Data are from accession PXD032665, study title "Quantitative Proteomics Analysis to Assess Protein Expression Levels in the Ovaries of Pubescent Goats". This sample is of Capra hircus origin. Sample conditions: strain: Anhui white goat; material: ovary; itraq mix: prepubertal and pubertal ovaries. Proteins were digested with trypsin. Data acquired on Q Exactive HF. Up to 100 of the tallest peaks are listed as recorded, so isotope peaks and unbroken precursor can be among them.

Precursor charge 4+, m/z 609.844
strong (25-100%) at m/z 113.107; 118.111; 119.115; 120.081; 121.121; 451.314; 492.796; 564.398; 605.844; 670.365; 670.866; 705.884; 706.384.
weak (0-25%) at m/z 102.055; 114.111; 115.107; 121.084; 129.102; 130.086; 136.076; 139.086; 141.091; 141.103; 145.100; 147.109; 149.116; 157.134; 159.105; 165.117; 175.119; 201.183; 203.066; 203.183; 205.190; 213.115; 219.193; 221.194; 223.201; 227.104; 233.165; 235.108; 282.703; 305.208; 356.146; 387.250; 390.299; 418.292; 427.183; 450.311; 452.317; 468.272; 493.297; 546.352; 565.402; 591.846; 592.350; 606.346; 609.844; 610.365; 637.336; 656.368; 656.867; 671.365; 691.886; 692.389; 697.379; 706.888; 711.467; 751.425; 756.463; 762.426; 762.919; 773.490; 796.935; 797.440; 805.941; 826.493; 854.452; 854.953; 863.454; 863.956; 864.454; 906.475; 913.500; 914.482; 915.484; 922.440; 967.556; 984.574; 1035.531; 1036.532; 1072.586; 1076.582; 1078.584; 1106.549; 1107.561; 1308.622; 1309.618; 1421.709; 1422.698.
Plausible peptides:
1. (itraq8)-IQARPNPEEALSDFLK(itraq8) (confidence 99%)
Elemental formula: C95[13C]14H178N28[15N]2O32
Share of listed intensity explained: 66%
Species: Capra hircus
Observed mass: 2435.347 Da
Identified fragments:
| m/z | ion |
|---|---|
| 451.314 | y1 +K(itraq8) |
| 564.398 | y2 +L |
| 282.703 | y2++ |
| 711.467 | y3 +F |
| 826.493 | y4 +D |
| 418.292 | b1 +(itraq8)-I |
| 546.352 | b2 +Q |
| 773.490 | b4 +AR |
| 387.250 | b4++ |
| 984.574 | b6 +PN |
| 492.796 | b6++ |
| 605.844 | b8++ +PE |
| 670.365 | b9++ +E |
| 705.884 | b10++ +A |
| 762.426 | b11++ +L |
| 805.941 | b12++ +S |
| 863.454 | b13++ +D |
| 756.463 | b4-NH3 |
| 967.556 | b6-NH3 |
| 796.935 | b12-H2O++ |
| 854.452 | b13-H2O++ |
| 390.299 | a1 |
| 609.844 | precursor++++ |
| 203.066 | SD internal |
| 227.104 | PE internal |
| 356.146 | PEE internal |
| 427.183 | PEEA internal |
| 102.055 | immonium E |
| 305.208 | intact tag |
| 113.107 | reporter ion |
| 114.111 | reporter ion |
| 115.107 | reporter ion |
| 118.111 | reporter ion |
| 119.115 | reporter ion |
| 121.121 | reporter ion |
| 452.317 | y1 isotope |
| 493.297 | b6++ isotope |
| 565.402 | y2 isotope |
| 606.346 | b8++ isotope |
| 670.866 | b9++ isotope |
| 671.365 | b9++ 2nd isotope |
| 706.384 | b10++ isotope |
| 706.888 | b10++ 2nd isotope |
| 797.440 | b12-H2O++ isotope |
| 854.953 | b13-H2O++ isotope |
| 863.956 | b13++ isotope |
| 864.454 | b13++ 2nd isotope |